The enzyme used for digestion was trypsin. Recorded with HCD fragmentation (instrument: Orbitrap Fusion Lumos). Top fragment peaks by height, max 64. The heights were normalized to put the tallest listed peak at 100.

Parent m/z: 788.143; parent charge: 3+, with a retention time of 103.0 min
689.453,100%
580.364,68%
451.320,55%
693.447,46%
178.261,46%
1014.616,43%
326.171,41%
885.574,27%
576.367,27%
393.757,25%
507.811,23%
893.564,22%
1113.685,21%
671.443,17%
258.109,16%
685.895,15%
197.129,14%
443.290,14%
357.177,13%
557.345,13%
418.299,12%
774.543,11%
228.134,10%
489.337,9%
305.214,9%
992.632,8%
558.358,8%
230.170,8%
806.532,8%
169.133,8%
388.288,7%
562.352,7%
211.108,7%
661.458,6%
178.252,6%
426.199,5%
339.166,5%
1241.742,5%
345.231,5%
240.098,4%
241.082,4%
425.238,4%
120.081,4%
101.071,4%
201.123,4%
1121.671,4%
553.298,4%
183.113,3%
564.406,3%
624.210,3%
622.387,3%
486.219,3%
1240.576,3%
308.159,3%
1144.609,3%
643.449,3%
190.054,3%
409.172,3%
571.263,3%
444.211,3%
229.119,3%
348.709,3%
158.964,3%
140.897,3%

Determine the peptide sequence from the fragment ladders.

The uncharged mass of the precursor at m/z 788.143 (3+) is 2361.407 Da.

Reading from the C-terminal end, the y series starts at water plus a proton (19.018):
y1 451.320: +432.302 = K(+304.21)
y2 580.364: +129.044 = E
y3 693.447: +113.083 = L/I
y4 806.532: +113.085 = L/I
y5 893.564: +87.032 = S
y6 992.632: +99.068 = V
y7 1121.671: +129.039 = E
Step from the final y ion to the whole peptide (MH+): 1240.74 = a stretch of undetermined residues

Take a proton (1.007) as the start and read the b series from the N-terminus:
b1 418.299: +417.292 = L/I with the terminal +304.21
b2 489.337: +71.038 = A
b3 576.367: +87.030 = S
b4 689.453: +113.086 = L/I
b6 885.574: +196.121 = a gap that could be P + V
b7 1014.616: +129.042 = E
b8 1113.685: +99.069 = V
b9 1241.742: +128.057 = Q

The steps fix (+304.21)-LASL[196.121 Da]EVQEVSLLEK(+304.21), where a mass stands for residues that they leave open. I and L are not distinguished.

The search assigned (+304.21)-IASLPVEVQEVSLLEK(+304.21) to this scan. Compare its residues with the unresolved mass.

PV accounts for the 196.121 gap (calc. 196.121).
Calculated mass 2361.402 Da; observed 2361.407 Da.

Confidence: confident, 99%
Peak annotations:
| m/z | ion |
|---|---|
| 689.453 | b4 |
| 580.364 | y2 |
| 451.320 | y1 |
| 693.447 | y3 |
| 1014.616 | b7 |
| 326.171 | int PVE |
| 885.574 | b6 |
| 576.367 | b3 |
| 893.564 | y5 |
| 1113.685 | b8 |
| 671.443 | b4-18 |
| 258.109 | int QE |
| 197.129 | int PV |
| 357.177 | int EVQ |
| 418.299 | b1 |
| 228.134 | int VQ |
| 489.337 | b2 |
| 305.214 | whole tag |
| 992.632 | y6 |
| 558.358 | b3-18 |
| 806.532 | y4 |
| 169.133 | int PV-28 |
| 562.352 | y2-18 |
| 211.108 | int VE-18 |
| 661.458 | a4 |
| 339.166 | int EVQ-18 |
| 1241.742 | b9 |
| 240.098 | int QE-18 |
| 425.238 | int PVEV |
| 101.071 | immonium Q |
| 201.123 | int SL |
| 1121.671 | y7 |
| 553.298 | int PVEVQ |
| 183.113 | int SL-18 |
| 486.219 | int EVQE |
| 308.159 | int PVE-18 |
| 444.211 | int QEVS |
| 229.119 | int VE |